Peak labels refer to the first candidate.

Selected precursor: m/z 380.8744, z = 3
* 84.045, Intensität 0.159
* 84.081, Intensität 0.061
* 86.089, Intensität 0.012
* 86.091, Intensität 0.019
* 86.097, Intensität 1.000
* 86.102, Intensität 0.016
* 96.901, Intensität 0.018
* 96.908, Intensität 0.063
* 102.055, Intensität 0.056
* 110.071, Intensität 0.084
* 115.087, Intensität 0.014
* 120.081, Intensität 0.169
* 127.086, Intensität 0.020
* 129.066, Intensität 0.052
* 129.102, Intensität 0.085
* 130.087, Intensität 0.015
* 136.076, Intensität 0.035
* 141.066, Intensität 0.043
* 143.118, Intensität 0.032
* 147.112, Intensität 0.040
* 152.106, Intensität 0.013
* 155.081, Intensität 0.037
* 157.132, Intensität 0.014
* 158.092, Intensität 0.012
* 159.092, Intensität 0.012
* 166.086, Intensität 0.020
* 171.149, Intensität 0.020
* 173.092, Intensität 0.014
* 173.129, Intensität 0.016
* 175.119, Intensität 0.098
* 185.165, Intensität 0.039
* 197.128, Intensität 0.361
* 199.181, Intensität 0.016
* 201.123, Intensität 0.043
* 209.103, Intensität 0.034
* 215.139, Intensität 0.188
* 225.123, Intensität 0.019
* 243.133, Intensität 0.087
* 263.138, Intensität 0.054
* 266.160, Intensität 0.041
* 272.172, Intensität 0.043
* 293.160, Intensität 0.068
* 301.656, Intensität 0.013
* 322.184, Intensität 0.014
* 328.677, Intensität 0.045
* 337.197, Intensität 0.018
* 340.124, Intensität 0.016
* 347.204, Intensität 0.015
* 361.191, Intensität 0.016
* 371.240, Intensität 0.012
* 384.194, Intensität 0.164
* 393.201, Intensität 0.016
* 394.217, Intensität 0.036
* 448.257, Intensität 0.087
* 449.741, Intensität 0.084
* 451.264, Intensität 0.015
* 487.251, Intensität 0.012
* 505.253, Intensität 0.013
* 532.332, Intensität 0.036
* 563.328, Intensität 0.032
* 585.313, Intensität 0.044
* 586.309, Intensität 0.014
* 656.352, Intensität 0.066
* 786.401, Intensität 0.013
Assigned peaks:
y1	166.086
y2	263.138
y4	448.257
y5	585.313
y5^2+	293.160
y6	656.352
y6^2+	328.677
y7^2+	393.201
y8^2+	449.741
b2	243.133
y7-H2O^2+	384.194
b2-H2O	225.123
a1	102.055
a2	215.139
GP-CO internal	127.086
GP internal	155.081
AH internal	209.103
HK internal	266.160
AHK internal	337.197
AHKG internal	394.217
immonium E-H2O	84.045
immonium K-NH3	84.081
immonium L/I	86.097
immonium H	110.071
immonium F	120.081
Call: EILEAHKGPF (confidence 99%)
Elemental formula: C53H81N13O15; Theoretical neutral mass: 1139.5975 Da; Precursor error: +3.4 ppm; Share of listed intensity explained: 66%; Backbone bonds with an ion: 7 of 9; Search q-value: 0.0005; Observed mass: 1139.601 Da; Termini: one end was not made by the enzyme

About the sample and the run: Cleavage enzyme: trypsin. Measured on Q Exactive (HCD).